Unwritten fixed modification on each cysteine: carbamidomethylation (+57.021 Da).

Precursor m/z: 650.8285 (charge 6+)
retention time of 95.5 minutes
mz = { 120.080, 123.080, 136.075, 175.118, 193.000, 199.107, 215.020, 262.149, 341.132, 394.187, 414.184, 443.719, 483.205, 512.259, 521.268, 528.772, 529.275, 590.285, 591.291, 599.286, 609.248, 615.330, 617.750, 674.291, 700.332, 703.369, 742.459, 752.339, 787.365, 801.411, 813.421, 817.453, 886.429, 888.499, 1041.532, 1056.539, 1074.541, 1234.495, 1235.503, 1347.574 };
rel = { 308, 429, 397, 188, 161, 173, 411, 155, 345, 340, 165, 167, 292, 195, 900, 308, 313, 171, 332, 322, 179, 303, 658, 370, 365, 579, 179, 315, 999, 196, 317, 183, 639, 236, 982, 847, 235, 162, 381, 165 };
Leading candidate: QTHFVTVLDMLLPEGATDHYFTDLVGLVSTSHAER
Conf.: high
Modified residues: none | Elemental formula: C174H267N45O55S | Monoisotopic mass: 3898.9200 Da | Precursor error: +1.9 ppm | Explained intensity: 53% | Cleavages seen: 9 of 34 | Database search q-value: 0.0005 | Measured neutral mass: 3898.927 Da | Order not fixed by the main ion series: Q1-V7, L8-D9, M10-V25, G26-L27, H32-E34
Assignments:
- 120.080: Imm-F
- 136.075: Imm-Y
- 175.118: y1
- 394.187: y7++
- 443.719: y8++
- 512.259: y4
- 521.268: b9++
- 528.772: y10++
- 529.275: y10++ M+1
- 599.286: y5
- 700.332: y6
- 787.365: y7
- 813.421: b7
- 886.429: y8
- 1041.532: b9
- 1056.539: y10

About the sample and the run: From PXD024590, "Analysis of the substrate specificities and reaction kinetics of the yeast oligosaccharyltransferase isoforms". Organism: Saccharomyces cerevisiae. Conditions of this sample: strain: BY4742 derivative; material: purified oligosaccharyltransferase complex; genotype: OST3 complex only (ost6 deletion, OST3 overexpression, OST4-1D4 tag); extract: tryptic peptides, EndoH deglycosylated. Protease for the digest: trypsin. Fragment spectra were generated by HCD and measured on Q Exactive.